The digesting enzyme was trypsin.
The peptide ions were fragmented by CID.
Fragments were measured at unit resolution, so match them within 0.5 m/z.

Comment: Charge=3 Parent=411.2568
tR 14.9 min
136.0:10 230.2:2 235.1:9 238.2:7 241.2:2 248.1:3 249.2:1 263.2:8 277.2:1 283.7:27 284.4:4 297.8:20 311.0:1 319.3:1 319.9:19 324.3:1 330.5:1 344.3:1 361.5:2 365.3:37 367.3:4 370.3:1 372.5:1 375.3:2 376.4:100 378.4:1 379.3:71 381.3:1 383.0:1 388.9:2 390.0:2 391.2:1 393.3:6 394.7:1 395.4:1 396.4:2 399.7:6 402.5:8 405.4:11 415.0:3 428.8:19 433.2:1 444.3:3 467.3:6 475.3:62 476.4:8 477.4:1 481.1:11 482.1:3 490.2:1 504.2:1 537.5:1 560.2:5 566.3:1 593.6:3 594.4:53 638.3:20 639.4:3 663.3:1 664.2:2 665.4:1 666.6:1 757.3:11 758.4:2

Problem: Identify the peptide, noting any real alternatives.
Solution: [TMT6plex]-HGGIYVK[TMT6plex]
Assignment confidence: 98%
Competing matches: none

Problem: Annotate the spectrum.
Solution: immonium Y at 136.0; y2++ at 238.2; b3++ at 241.2; b4++ at 297.8; y3++ at 319.9; y4++ or y1+ at 376.4; b5++ at 379.3; b6++ at 428.8; y2+ at 475.3; y2+ iso1 at 476.4; b3+ at 481.1; b3+ iso1 at 482.1; b4+ at 594.4; y3+ at 638.3; y3+ iso1 at 639.4; b5+ at 757.3; b5+ iso1 at 758.4

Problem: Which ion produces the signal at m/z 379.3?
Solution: m/z 379.3 is due to b5++, that is, the first 5 residues (HGGIY), charge 2+.

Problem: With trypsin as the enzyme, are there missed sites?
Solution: Count: 0.

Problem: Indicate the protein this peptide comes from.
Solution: 1-acyl-sn-glycerol-3-phosphate acyltransferase epsilon (AGPAT5, Q9NUQ2), residues 136 to 142 (other genes whose proteins hold it: 1).